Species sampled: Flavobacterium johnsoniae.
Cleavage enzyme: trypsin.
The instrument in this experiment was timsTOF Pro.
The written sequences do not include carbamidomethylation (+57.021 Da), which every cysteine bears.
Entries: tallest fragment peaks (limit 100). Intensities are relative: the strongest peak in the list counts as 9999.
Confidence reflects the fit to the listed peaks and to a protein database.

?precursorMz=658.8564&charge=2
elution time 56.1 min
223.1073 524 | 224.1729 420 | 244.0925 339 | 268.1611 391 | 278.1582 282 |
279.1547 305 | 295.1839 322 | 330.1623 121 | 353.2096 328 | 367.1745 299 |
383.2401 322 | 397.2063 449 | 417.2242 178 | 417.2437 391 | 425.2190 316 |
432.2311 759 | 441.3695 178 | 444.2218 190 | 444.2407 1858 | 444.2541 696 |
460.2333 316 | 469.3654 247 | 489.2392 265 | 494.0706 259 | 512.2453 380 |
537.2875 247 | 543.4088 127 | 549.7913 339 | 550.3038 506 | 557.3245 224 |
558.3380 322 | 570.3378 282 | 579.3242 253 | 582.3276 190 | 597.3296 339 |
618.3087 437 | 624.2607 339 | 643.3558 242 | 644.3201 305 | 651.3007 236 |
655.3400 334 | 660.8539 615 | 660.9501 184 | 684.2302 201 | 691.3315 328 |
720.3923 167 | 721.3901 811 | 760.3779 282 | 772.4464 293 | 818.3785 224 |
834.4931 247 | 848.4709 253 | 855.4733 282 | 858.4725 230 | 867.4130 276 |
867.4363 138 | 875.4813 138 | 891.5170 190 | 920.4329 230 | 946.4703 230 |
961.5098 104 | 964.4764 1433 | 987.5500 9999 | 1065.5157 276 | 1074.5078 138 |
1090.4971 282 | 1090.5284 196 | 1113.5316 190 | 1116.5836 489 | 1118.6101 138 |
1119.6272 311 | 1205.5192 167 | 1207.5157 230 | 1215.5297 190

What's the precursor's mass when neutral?
1315.698 Da, calculated as (m/z − 1.00728) × 2.

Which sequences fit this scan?
TVEPGIYIPAEK
Conf.: very high, 98%

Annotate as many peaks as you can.
987.55: y9 | 444.24: y4 | 1116.58: y10 | 397.21: EPGI internal | 268.16: PGI internal | 417.24: y7++ | 549.79: y10-H2O++ | 597.33: b6 | 760.38: b7 | 855.47: b8-H2O | 557.32: y5 | 720.39: y6 | 330.16: b3

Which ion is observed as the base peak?
m/z 987.5500: y9, the last 9 residues (PGIYIPAEK), charge 1+.